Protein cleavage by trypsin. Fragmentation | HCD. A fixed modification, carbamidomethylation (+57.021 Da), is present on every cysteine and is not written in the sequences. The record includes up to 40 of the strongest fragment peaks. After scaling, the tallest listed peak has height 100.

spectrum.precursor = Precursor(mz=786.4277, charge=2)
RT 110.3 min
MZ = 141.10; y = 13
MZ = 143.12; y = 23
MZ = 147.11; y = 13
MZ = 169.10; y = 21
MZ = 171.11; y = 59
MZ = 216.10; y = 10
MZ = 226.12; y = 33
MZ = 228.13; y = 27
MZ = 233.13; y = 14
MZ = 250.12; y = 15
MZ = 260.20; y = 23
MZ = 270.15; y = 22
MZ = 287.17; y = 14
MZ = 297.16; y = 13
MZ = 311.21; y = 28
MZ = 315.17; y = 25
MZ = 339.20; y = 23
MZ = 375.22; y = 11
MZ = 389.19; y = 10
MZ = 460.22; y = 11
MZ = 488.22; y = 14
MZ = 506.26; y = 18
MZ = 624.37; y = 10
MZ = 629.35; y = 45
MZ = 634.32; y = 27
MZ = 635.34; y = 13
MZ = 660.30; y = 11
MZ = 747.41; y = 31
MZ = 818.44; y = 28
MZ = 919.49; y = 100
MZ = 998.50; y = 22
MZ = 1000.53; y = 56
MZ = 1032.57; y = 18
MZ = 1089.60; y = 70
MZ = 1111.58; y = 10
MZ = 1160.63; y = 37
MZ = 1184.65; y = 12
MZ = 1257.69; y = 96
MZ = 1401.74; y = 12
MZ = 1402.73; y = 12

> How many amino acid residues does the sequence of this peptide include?
16 amino acid residues.

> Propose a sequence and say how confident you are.
VAGSPAGITALQMDIK
Posterior probability: 0.99

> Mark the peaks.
[(141.10, "PA-CO internal"), (143.12, "a2"), (147.11, "y1"), (169.10, "PA internal"), (171.11, "b2"), (216.10, "AGS internal"), (226.12, "PAG internal"), (228.13, "b3"), (260.20, "y2"), (287.17, "a4"), (297.16, "b4-H2O"), (315.17, "b4"), (339.20, "PAGI internal"), (375.22, "y3"), (488.22, "LQMD internal"), (506.26, "y4"), (629.35, "y12^2"), (634.32, "y5"), (747.41, "y6"), (818.44, "y7"), (919.49, "y8"), (1032.57, "y9"), (1089.60, "y10"), (1160.63, "y11"), (1257.69, "y12"), (1401.74, "y14")]

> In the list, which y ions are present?
y1, y2, y3, y4, y5, y6, y7, y8, y9, y10, y11, y12 and y14.

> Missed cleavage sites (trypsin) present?
No missed cleavages.

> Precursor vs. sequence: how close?
The deviation from the calculated m/z of 786.4267 is +1.3 ppm.